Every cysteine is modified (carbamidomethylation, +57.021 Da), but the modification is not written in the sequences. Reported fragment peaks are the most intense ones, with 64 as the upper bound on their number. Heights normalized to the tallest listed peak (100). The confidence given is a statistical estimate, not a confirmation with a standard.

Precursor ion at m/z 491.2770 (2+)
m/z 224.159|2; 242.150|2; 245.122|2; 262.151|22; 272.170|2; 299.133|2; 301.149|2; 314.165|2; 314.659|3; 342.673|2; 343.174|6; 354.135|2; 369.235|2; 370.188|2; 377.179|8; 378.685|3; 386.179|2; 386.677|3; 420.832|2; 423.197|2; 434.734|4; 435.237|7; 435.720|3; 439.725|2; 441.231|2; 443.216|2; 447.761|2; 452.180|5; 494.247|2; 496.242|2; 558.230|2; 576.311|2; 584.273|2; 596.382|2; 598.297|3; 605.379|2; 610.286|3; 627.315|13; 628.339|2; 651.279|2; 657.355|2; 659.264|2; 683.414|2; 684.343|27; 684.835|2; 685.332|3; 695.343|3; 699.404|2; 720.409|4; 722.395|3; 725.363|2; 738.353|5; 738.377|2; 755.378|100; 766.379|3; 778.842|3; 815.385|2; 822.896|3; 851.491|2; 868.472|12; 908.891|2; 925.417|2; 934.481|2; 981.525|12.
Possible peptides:
1. IIAGHIDSR: 50%
2. LIAGHIDSR: 50%
Ions assigned (top candidate):
int. IAG	242.15
y_2-17	245.12
y_2	262.15
y_5^2+	314.17
y_6^2+	342.67
y_3	377.18
int. GHID	423.20
y_8^2+	434.73
b_6	605.38
y_5-17	610.29
y_5	627.32
y_6	684.34
b_7	720.41
y_7-17	738.35
y_7	755.38
y_8	868.47

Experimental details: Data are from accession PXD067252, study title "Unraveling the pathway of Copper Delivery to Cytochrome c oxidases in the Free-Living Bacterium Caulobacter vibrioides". The sample analysed here came from Caulobacter vibrioides NA1000. Conditions of this sample: strain: NA1000; material: whole cells. Digestion was done with trypsin. The measurements were made on timsTOF Pro.